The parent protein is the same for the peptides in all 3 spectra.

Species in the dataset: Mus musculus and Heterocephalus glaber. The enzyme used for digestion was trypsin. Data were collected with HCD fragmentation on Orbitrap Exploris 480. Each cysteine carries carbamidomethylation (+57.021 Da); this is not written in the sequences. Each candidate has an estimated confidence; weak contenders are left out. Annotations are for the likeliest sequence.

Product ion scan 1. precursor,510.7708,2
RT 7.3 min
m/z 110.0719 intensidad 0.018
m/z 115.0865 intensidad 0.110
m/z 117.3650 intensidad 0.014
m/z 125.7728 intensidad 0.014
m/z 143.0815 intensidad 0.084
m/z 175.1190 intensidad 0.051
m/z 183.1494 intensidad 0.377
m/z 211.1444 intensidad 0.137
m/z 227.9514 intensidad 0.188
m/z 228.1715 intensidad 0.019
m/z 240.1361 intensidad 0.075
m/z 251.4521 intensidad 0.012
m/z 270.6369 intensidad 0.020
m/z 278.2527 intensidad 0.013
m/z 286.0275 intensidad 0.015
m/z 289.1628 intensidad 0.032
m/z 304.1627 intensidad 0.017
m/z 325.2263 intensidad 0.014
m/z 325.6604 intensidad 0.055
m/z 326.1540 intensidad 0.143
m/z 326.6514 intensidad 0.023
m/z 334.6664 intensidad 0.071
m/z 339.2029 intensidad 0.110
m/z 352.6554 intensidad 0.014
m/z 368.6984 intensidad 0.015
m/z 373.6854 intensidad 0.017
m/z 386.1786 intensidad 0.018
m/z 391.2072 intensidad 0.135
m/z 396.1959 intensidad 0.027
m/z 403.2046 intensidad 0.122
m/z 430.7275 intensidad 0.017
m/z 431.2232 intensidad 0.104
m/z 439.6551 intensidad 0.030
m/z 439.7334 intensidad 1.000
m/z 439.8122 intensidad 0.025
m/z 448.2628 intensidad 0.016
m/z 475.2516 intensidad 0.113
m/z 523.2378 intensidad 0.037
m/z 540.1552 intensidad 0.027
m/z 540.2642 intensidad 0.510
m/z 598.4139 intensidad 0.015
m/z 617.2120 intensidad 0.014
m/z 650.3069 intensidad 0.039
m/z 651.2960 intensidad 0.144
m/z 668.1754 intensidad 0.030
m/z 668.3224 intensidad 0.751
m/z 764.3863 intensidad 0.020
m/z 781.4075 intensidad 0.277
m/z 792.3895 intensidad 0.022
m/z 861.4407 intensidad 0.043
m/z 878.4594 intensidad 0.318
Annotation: 175.1190 is y1, 289.1628 is y2, 403.2046 is y3, 540.2642 is y4, 270.6369 is y4++, 668.3224 is y5, 334.6664 is y5++, 781.4075 is y6, 391.2072 is y6++, 878.4594 is y7, 439.7334 is y7++, 475.2516 is y8++, 143.0815 is b2, 240.1361 is b3, 386.1786 is y3-NH3, 523.2378 is y4-NH3, 651.2960 is y5-NH3, 326.1540 is y5-NH3++, 764.3863 is y6-NH3, 861.4407 is y7-NH3, 431.2232 is y7-NH3++, 115.0865 is a2, 183.1494 is internal PI-CO, 211.1444 is internal PI, 339.2029 is internal PIQ, 110.0719 is immonium H
First choice: AAPIQHNNR
Conf.: firm, 99%
Not ruled out: nothing close

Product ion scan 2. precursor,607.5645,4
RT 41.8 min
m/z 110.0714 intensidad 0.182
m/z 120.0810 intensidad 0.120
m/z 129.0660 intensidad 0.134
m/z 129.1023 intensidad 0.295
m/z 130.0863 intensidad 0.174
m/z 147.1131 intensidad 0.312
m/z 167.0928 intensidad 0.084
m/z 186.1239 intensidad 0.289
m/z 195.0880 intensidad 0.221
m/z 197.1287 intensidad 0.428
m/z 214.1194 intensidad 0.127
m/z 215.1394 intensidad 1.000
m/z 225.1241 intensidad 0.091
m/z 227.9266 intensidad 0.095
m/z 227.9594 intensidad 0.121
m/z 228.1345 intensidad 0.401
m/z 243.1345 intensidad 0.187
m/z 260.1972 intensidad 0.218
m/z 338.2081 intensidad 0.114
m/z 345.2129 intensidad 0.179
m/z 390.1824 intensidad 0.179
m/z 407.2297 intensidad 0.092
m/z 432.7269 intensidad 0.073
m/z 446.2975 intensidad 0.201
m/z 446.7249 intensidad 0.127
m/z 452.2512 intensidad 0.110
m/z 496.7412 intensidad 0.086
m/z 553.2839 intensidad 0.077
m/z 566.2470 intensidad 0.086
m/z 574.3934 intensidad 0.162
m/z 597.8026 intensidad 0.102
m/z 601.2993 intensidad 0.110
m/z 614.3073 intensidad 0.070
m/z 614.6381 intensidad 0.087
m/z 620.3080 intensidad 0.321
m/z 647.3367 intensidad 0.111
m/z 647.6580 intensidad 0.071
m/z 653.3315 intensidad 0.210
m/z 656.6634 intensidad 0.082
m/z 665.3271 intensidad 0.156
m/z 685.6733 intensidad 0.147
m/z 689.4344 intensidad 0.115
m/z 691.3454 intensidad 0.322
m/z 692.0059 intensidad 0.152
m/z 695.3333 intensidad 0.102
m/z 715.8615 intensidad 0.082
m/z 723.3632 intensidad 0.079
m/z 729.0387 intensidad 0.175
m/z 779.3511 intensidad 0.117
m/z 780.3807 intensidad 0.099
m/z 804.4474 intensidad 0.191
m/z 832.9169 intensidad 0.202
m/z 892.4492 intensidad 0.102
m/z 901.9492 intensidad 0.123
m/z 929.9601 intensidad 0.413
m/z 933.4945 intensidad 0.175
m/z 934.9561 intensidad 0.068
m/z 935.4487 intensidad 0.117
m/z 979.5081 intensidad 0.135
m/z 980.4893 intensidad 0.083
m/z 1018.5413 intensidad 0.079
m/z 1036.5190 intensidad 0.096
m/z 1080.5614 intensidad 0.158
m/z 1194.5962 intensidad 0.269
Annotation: 147.1131 is y1, 260.1972 is y2, 446.2975 is y4, 574.3934 is y5, 345.2129 is y6++, 804.4474 is y7, 933.4945 is y8, 1080.5614 is y9, 1194.5962 is y10, 597.8026 is y10++, 647.3367 is y11++, 715.8615 is y12++, 832.9169 is y14++, 601.2993 is y15+++, 929.9601 is y16++, 620.3080 is y16+++, 653.3315 is y17+++, 1036.5190 is y18++, 691.3454 is y18+++, 729.0387 is y19+++, 243.1345 is b2, 723.3632 is b19+++, 129.1023 is y1-H2O, 130.0863 is y1-NH3, 892.4492 is y15-H2O++, 225.1241 is b2-H2O, 338.2081 is b3-H2O, 452.2512 is b4-H2O, 980.4893 is b9-NH3, 215.1394 is a2, 167.0928 is internal GH-CO, 186.1239 is internal NV-CO, 195.0880 is internal GH, 214.1194 is internal NV, 228.1345 is internal IN, 110.0714 is immonium H, 120.0810 is immonium F
First choice: EIINVGHSFHVNFEDDKSVLK
Conf.: firm, 99%
Not ruled out: nothing close

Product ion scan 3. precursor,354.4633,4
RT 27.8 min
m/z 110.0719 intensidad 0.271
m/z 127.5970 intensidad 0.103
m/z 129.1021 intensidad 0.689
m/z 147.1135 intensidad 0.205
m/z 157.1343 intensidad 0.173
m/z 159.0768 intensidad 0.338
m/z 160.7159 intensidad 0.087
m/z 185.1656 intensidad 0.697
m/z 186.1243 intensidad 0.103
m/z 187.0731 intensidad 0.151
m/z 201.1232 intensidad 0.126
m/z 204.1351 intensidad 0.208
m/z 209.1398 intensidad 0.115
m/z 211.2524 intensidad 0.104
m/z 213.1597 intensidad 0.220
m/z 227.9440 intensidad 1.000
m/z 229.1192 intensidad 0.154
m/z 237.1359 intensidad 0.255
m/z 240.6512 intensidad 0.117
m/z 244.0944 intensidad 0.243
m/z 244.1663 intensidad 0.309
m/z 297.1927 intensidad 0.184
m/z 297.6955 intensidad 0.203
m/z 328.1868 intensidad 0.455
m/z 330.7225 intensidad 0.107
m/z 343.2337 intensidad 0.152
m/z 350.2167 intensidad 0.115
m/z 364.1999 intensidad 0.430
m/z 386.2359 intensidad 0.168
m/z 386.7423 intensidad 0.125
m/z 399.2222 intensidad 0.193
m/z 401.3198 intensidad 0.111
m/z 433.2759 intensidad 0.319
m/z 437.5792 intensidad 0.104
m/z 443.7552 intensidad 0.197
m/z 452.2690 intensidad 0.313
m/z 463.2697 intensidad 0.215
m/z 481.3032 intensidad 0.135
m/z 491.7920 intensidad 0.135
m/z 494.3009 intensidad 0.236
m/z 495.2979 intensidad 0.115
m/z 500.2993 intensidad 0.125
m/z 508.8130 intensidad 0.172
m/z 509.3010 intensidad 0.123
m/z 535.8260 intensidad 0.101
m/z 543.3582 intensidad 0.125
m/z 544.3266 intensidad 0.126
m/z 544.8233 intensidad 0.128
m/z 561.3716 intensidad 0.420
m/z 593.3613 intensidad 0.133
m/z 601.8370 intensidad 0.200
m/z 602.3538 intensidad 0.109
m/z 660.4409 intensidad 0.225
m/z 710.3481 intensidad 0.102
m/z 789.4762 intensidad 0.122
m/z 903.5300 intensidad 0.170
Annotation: 147.1135 is y1, 204.1351 is y2, 433.2759 is y4, 561.3716 is y5, 660.4409 is y6, 330.7225 is y6++, 789.4762 is y7, 903.5300 is y8, 452.2690 is y8++, 508.8130 is y9++, 544.3266 is y10++, 601.8370 is y11++, 213.1597 is b2, 328.1868 is b3, 399.2222 is b4, 129.1021 is y1-H2O, 186.1243 is y2-H2O, 543.3582 is y5-H2O, 386.2359 is y7-H2O++, 443.7552 is y8-NH3++, 500.2993 is y9-NH3++, 494.3009 is b5-H2O, 185.1656 is a2, 159.0768 is internal DA-CO, 187.0731 is internal DA, 201.1232 is internal LD-CO, 229.1192 is internal LD, 244.0944 is internal NE, 544.8233 is y10++ isotope
First choice: VLDALNEVKTKGK
Conf.: firm, 99%
Not ruled out: nothing close

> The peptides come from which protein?
Carbonic anhydrase (Ca1, A0AAX6ST34, Heterocephalus glaber).

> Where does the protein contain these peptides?
EIINVGHSFHVNFEDDKSVLK (75-95), VLDALNEVKTKGK (175-187), AAPIQHNNR (253-261).

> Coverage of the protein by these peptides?
That is 43 of 275 residues, so 16%.